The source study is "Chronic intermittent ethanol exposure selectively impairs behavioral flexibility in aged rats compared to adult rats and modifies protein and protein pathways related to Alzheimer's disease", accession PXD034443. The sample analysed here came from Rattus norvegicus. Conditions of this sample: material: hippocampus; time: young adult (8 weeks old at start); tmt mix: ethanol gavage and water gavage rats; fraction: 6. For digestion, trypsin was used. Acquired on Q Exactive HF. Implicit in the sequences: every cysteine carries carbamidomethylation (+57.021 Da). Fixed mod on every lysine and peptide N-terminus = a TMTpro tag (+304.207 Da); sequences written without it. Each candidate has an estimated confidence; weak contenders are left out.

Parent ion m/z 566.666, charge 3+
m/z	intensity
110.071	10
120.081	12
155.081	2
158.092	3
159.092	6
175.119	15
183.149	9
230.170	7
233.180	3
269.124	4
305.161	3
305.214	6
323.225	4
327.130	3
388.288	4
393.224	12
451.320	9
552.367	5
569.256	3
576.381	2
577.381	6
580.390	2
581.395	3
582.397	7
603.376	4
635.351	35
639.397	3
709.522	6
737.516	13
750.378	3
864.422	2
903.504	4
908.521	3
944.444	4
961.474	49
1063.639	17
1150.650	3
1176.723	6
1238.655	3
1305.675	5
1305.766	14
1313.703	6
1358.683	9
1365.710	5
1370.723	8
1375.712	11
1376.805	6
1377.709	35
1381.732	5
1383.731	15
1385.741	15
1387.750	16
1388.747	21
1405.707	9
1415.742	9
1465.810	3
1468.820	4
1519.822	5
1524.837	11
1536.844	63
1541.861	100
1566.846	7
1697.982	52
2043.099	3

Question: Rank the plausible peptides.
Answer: KPNDLEAFR
Posterior probability: 99%

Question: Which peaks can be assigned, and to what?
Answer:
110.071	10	unknown
120.081	12	imm F
155.081	2	unknown
158.092	3	y1-NH3
159.092	6	unknown
175.119	15	y1
183.149	9	unknown
230.170	7	unknown
233.180	3	unknown
269.124	4	unknown
305.161	3	y2-NH3
305.214	6	cleaved tag
323.225	4	unknown
327.130	3	internal-PND
388.288	4	unknown
393.224	12	y3
451.320	9	unknown
552.367	5	unknown
569.256	3	internal-PNDLE
576.381	2	unknown
577.381	6	unknown
580.390	2	unknown
581.395	3	unknown
582.397	7	unknown
603.376	4	unknown
635.351	35	y5
639.397	3	unknown
709.522	6	a1
737.516	13	b1
750.378	3	y6
864.422	2	y7
903.504	4	unknown
908.521	3	unknown
944.444	4	y8-NH3
961.474	49	y8
1063.639	17	b4
1150.650	3	unknown
1176.723	6	b5
1238.655	3	unknown
1305.675	5	unknown
1305.766	14	b6
1313.703	6	unknown
1358.683	9	unknown
1365.710	5	unknown
1370.723	8	unknown
1375.712	11	unknown
1376.805	6	b7
1377.709	35	unknown
1381.732	5	unknown
1383.731	15	unknown
1385.741	15	unknown
1387.750	16	unknown
1388.747	21	unknown
1405.707	9	unknown
1415.742	9	unknown
1465.810	3	unknown
1468.820	4	unknown
1519.822	5	unknown
1524.837	11	unknown
1536.844	63	unknown
1541.861	100	unknown
1566.846	7	unknown
1697.982	52	p
2043.099	3	unknown

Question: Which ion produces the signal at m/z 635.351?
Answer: The m/z 635.351 peak is y5, meaning the last 5 residues (LEAFR), charge 1+.

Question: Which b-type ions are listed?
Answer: b1, b4, b5, b6 and b7.

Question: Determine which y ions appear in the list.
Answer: y1, y3, y5, y6, y7 and y8.

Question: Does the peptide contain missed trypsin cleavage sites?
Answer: None were missed.